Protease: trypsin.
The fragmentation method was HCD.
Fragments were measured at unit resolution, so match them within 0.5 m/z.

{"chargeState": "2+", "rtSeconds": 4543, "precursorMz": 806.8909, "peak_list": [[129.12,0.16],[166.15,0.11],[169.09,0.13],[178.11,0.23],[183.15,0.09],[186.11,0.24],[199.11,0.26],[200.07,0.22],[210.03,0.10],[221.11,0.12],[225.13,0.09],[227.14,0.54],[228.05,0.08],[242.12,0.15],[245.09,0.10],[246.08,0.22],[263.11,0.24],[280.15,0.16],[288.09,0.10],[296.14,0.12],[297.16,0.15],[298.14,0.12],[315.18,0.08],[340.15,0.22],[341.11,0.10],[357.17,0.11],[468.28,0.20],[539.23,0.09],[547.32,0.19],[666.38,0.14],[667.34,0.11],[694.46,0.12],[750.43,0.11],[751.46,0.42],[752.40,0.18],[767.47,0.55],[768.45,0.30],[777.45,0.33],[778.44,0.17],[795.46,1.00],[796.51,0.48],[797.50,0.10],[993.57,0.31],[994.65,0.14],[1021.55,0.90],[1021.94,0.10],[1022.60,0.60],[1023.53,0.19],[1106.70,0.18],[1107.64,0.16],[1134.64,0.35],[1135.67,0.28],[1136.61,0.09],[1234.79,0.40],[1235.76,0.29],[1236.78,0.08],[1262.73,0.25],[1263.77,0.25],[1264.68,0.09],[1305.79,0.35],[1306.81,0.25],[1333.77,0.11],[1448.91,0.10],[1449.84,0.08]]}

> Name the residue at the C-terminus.
F, that is, phenylalanine.

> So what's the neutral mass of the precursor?
Taking the proton mass 1.00728 off the m/z and then multiplying by 2 gives 1611.767 Da.

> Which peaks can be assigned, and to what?
y1 166.15 | y2 280.15 | b5 547.32 | b6 694.46 | b7 795.46 | b9 1021.55 | b10 1134.64 | b11 1262.73 | b12 1333.77 | y2-NH3 263.11 | b7-H2O 777.45 | a1 129.12 | a6 666.38 | b7 M+1 796.51 | b10 M+1 1135.67 | b11 M+1 1263.77

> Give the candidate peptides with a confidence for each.
RFGGEFTPELQANF, probability 99%